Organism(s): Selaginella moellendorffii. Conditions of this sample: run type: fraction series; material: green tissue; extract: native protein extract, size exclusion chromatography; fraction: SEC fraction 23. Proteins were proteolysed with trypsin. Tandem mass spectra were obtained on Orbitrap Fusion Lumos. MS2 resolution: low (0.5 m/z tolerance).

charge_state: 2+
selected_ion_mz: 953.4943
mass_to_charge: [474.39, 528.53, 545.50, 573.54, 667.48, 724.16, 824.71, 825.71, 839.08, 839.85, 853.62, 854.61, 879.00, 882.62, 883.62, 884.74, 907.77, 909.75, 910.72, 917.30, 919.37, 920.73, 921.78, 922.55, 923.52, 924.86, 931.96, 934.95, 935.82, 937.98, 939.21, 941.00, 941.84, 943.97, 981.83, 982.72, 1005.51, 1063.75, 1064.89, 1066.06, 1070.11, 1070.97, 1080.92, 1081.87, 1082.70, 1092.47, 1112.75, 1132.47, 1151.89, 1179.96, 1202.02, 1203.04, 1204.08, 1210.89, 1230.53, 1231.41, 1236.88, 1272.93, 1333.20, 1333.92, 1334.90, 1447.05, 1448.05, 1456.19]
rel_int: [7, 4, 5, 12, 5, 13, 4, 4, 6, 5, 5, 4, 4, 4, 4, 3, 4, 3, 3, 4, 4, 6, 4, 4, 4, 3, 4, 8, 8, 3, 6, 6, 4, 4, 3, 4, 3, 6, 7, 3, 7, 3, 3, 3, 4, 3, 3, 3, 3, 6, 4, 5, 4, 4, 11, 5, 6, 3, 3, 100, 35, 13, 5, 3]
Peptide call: unknown